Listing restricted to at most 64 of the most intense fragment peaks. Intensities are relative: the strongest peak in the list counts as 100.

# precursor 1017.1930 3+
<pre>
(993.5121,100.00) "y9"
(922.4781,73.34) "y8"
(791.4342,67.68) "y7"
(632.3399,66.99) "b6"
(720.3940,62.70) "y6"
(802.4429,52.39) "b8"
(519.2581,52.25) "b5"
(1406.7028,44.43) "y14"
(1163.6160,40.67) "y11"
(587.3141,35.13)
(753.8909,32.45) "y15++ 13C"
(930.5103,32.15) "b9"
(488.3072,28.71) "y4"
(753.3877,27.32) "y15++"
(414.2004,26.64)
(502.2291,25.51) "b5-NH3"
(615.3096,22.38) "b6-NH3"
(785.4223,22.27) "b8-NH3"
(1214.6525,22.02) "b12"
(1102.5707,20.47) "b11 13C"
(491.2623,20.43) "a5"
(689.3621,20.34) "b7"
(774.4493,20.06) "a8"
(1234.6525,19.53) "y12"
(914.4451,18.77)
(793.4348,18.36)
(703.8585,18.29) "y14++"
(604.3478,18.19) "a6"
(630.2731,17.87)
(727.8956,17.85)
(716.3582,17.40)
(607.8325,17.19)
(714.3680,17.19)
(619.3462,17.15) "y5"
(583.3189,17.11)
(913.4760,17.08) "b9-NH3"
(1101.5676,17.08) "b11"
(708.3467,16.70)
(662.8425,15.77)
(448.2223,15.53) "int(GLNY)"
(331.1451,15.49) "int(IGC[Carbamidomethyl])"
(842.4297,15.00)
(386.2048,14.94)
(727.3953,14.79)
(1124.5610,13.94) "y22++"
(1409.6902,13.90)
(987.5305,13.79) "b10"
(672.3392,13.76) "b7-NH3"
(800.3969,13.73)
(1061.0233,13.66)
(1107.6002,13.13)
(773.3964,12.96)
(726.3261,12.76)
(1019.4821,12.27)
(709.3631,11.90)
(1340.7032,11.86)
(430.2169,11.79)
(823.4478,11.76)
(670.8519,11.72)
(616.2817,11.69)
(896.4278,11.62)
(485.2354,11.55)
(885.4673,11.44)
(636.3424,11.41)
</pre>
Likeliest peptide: AGLNYIGLQGNIGC[Carbamidomethyl]LVN[Deamidated]GAGLAMATMDIIK
Probability correct: 95%
Calculated monoisotopic mass: 3048.5446 Da; Precursor mass error: +4.1 ppm; Share of listed intensity explained: 68%; Measured neutral mass: 3048.557 Da; Order taken from the database: A1-Y5, G13-L15, N17-G18, G20-L21, D27-K30

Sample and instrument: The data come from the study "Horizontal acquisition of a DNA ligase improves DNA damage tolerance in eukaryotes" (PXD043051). Sample from Adineta vaga. Proteins were digested with trypsin. The experiment used timsTOF Pro as its mass spectrometer.